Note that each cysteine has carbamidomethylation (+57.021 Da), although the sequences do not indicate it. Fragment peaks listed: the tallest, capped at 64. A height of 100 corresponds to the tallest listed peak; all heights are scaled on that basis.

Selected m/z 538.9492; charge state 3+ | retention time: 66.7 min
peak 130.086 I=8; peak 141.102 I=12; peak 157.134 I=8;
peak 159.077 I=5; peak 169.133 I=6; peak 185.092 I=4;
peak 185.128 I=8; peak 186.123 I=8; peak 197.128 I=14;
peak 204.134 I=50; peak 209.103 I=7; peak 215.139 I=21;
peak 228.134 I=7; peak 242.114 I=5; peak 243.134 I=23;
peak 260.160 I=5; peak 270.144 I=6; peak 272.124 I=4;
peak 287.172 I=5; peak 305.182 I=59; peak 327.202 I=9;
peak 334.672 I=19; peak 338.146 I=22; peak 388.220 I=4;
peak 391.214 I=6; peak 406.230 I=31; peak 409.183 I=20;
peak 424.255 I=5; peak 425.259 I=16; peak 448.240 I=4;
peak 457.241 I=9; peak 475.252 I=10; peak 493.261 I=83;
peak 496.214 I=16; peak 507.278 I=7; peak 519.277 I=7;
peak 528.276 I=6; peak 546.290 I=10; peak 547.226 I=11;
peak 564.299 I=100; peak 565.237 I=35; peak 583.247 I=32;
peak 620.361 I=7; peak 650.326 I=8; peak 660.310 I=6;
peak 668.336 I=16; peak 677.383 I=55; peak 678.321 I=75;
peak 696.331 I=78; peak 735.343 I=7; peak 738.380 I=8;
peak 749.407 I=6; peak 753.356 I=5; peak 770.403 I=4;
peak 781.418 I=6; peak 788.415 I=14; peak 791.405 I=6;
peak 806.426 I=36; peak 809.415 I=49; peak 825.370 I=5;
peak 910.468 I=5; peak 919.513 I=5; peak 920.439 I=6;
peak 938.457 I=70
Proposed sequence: not identified

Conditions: Digested with trypsin. These are HCD spectra acquired on Orbitrap Exploris 480.